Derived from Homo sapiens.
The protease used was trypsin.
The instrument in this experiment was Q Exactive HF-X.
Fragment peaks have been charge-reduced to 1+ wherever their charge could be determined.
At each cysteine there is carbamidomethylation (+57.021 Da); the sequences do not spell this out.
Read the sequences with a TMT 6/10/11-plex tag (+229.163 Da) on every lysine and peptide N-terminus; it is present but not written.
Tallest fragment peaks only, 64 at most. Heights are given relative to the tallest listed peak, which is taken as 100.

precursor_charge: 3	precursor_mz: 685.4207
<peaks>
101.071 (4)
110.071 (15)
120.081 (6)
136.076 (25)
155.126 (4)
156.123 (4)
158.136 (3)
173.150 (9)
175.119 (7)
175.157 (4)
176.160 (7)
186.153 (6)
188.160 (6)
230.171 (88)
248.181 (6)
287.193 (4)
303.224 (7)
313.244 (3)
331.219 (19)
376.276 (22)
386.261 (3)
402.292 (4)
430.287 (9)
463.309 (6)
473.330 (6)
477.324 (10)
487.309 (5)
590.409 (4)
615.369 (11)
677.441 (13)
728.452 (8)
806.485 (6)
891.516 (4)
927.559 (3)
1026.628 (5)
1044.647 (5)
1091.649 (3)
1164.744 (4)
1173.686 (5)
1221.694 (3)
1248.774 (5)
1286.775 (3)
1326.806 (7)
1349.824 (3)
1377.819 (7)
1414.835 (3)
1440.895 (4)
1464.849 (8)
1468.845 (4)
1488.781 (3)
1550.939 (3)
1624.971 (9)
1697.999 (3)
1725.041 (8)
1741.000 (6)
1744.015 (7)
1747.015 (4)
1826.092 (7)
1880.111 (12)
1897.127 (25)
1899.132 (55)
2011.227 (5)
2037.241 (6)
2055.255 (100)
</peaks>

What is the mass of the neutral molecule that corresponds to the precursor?
2053.240 Da, the result of (m/z minus 1.00728) times 3.

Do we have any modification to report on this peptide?
Negative.

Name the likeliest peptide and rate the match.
{"TVGQLYKESLTK": "99%"}

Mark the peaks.
230.171: intact tag | 136.076: immonium Y | 376.276: y1 | 331.219: b1 | 677.441: y4 | 615.369: b4 | 477.324: y2 | 1624.971: y10 | 430.287: b2 | 728.452: b5 | 1464.849: b9 | 303.224: a1 | 1377.819: b8 | 1326.806: y7 | 806.485: y5 | 487.309: b3 | 1248.774: b7 | 101.071: immonium Q | 590.409: y3 | 287.193: y3-NH3 2+ | 891.516: b6 | 402.292: a2 | 1349.824: a8

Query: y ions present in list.
y1, y2, y3, y4, y5, y7 and y10.

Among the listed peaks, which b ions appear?
b1, b2, b3, b4, b5, b6, b7, b8 and b9.